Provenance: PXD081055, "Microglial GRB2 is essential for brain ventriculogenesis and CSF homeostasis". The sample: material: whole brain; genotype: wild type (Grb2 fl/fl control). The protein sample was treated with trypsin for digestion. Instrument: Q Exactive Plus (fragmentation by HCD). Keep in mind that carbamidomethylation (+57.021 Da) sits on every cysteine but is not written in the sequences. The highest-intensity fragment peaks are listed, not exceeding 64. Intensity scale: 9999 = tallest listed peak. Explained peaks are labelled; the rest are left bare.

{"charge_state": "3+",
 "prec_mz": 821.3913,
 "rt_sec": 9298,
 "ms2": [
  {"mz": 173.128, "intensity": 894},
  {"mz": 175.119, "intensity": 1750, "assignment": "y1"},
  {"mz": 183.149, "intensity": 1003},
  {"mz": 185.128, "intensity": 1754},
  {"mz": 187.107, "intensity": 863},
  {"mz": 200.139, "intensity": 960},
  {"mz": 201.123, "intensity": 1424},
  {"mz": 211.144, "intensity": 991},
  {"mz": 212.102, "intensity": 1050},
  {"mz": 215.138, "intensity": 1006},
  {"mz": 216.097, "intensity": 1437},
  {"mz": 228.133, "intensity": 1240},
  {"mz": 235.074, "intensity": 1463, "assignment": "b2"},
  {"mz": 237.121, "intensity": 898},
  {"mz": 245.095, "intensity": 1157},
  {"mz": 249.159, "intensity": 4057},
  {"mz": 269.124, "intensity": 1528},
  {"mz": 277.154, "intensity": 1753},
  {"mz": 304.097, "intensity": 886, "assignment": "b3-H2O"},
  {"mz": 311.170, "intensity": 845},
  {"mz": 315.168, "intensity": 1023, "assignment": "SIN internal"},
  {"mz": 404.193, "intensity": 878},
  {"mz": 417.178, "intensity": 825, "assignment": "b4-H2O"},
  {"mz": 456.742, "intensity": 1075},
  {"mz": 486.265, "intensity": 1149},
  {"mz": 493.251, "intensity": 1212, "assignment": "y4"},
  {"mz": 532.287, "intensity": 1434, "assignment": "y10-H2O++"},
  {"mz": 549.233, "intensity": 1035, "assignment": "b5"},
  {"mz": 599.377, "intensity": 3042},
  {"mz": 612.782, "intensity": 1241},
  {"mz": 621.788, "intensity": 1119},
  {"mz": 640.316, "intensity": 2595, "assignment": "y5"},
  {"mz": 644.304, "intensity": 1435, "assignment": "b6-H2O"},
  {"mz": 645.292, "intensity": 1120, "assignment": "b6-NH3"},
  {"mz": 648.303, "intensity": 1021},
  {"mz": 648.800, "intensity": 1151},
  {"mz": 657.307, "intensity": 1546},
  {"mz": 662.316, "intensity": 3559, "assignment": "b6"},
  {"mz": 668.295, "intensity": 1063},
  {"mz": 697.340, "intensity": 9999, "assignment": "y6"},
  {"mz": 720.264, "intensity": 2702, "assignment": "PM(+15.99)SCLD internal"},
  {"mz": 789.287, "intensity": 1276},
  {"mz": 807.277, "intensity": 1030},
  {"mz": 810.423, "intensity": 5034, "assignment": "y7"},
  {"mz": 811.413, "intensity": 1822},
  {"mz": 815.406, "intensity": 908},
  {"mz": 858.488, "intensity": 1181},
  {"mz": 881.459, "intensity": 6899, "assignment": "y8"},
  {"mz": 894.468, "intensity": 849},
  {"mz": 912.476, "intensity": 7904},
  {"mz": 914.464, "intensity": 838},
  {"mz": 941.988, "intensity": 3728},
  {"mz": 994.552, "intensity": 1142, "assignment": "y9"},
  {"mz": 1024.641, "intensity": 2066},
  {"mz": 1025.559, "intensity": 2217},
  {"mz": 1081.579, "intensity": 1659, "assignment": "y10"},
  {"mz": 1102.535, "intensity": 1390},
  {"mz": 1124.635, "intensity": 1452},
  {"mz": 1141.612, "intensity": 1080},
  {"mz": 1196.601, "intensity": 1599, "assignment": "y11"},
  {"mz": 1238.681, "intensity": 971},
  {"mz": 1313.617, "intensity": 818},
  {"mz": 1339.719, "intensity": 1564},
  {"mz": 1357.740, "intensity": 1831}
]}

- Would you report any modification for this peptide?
  Yes, the peptide is modified: oxidation on M2 and oxidation on M8.

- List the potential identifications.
  SM(+15.99)SINLPM(+15.99)SCLDSIALGFNFGR
How sure: 99%

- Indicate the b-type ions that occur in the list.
  b2, b5 and b6.

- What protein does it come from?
  Microtubule-associated protein 2 (Map2, P20357), residues 700 to 721.